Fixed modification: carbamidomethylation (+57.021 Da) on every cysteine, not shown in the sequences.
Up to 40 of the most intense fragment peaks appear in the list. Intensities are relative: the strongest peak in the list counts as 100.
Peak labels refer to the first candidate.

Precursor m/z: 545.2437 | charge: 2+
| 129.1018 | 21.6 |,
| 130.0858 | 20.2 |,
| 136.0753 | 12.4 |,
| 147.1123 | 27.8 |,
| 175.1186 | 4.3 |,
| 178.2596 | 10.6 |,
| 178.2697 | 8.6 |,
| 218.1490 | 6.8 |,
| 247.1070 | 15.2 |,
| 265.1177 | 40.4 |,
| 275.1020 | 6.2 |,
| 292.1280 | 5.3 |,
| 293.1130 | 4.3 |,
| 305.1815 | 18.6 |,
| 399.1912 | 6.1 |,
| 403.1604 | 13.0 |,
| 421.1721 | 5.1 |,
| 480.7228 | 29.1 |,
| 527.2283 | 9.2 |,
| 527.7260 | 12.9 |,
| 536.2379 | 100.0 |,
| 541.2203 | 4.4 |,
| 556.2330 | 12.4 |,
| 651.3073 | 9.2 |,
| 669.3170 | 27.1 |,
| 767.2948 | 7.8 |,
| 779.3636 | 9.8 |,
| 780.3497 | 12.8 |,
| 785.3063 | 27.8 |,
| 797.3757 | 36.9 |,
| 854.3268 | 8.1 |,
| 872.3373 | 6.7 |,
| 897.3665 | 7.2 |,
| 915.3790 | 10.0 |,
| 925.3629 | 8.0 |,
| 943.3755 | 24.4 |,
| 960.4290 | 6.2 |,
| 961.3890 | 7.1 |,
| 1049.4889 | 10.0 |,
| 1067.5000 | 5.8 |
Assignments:
- 129.1018: y1-H2O
- 130.0858: y1-NH3
- 136.0753: imm Y
- 147.1123: y1
- 218.1490: y2
- 265.1177: a2
- 275.1020: b2-H2O
- 292.1280: internal YQ
- 293.1130: b2
- 305.1815: y3
- 399.1912: y7++
- 403.1604: b3-H2O
- 421.1721: b3
- 480.7228: y8++
- 536.2379: p-H2O++
- 556.2330: y5
- 651.3073: y6-H2O
- 669.3170: y6
- 767.2948: b6-H2O
- 779.3636: y7-H2O
- 780.3497: y7-NH3
- 785.3063: b6
- 797.3757: y7
- 854.3268: b7-H2O
- 872.3373: b7
- 915.3790: a8
- 925.3629: b8-H2O
- 943.3755: b8
Matches:
  EYQLNDSAK and a sodium ion in place of a proton (+21.982 Da), position not fixed by the fragments | good, 90%
Neutral mass: 1088.473 Da

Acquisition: Conditions of this sample: organism: Papio (baboon). Protein digestion was performed with trypsin. For these measurements the instrument was Orbitrap Fusion Lumos and fragmentation was done by HCD.